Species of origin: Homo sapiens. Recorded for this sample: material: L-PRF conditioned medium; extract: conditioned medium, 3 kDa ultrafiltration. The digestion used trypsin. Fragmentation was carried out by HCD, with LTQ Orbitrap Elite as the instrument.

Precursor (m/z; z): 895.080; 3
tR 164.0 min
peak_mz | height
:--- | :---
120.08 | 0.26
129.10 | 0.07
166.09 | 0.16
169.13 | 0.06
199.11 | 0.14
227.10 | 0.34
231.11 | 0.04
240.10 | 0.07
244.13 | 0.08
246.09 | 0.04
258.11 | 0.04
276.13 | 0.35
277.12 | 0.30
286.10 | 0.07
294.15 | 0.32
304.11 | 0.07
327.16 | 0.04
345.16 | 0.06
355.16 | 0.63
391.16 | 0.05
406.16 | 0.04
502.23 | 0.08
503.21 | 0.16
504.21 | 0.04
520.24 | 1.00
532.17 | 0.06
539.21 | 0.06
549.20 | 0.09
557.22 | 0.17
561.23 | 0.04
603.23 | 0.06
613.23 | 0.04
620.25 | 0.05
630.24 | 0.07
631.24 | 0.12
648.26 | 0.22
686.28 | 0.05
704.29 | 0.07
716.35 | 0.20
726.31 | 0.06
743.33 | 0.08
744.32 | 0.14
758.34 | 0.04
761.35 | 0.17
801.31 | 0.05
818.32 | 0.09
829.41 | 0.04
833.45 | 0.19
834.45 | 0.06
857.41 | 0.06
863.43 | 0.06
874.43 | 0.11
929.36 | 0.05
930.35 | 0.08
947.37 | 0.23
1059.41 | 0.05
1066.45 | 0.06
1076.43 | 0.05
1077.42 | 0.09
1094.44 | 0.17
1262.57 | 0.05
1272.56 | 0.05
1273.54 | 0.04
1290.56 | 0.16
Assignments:
520.24 y4
355.16 int PEQ
276.13 y2-H2O
227.10 int PE
294.15 y2
277.12 y2-NH3
120.08 imm F
648.26 b6
761.35 b7
557.22 int PTEGGD
503.21 y4-NH3
166.09 y1
199.11 int PT
744.32 b7-NH3
631.24 b6-NH3
874.43 b8
549.20 b5
502.23 y4-H2O
743.33 b7-H2O
240.10 int EQ-H2O
286.10 b3-H2O
304.11 b3
532.17 b5-NH3
345.16 int MNV
857.41 b8-NH3
863.43 y7
391.16 int FNE
258.11 int EQ
406.16 y3-NH3
246.09 int MN
Call: SSEMNVLIPTEGGDFNEFPVPEQF
Match probability: 90%
Could also be: none in contention
Molecular formula: C120H175N27O41S
Share of listed intensity explained: 68%
Cleavages seen: 9 of 23
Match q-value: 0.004
Protein: Adenylyl cyclase-associated protein 1 (CAP1, Q01518)
Location: 434-457
Protein's organism: Homo sapiens
Specificity: one end was not made by the enzyme